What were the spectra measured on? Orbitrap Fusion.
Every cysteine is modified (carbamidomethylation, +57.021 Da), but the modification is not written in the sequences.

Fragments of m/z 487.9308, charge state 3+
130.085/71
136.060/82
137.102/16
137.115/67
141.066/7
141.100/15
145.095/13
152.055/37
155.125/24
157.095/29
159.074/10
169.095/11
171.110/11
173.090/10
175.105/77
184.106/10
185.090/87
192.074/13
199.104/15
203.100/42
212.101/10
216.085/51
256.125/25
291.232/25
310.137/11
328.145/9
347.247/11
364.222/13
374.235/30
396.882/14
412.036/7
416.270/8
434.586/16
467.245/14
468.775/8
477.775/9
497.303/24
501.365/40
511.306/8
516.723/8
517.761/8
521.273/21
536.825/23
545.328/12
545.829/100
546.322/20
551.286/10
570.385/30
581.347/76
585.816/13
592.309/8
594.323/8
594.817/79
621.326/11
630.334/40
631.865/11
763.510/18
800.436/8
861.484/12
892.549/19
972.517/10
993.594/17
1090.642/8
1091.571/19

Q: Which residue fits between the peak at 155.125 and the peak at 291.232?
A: Here the gap is 136.107, a match for lysine (K) with a heavy SILAC label with its residue mass of 136.109.

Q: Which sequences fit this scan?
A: TTAPTEGK[+8.0142]S[+79.9663]PLK[+8.0142]K[+8.0142], probability 0.99

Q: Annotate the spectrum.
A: {"137.115": "y(1)-H2O", "141.100": "internal AP-CO", "145.095": "internal TA-CO", "155.125": "y(1)", "169.095": "internal AP", "171.110": "internal PT-CO", "173.090": "internal TA", "175.105": "a(2)", "185.090": "b(2)-H2O", "199.104": "internal PT", "203.100": "b(2)", "256.125": "b(3)-H2O", "291.232": "y(2)", "310.137": "internal PTE-H2O", "328.145": "internal PTE", "347.247": "internal PLK[+8.0142]", "396.882": "y(10)+++", "497.303": "y(9)-H3PO4++", "501.365": "y(4)", "521.273": "internal PTEGK[+8.0142]", "545.829": "y(10)-H3PO4++", "546.322": "y(10)-H3PO4++ M+1", "570.385": "y(5)-H3PO4", "581.347": "y(11)-H3PO4++", "585.816": "y(10)-H2O++", "594.817": "y(10)++", "621.326": "y(11)-H2O++", "630.334": "y(11)++", "631.865": "y(12)-H3PO4++", "763.510": "y(7)-H3PO4", "861.484": "y(7)", "892.549": "y(8)-H3PO4", "972.517": "y(8)-H2O", "993.594": "y(9)-H3PO4", "1090.642": "y(10)-H3PO4", "1091.571": "y(9)"}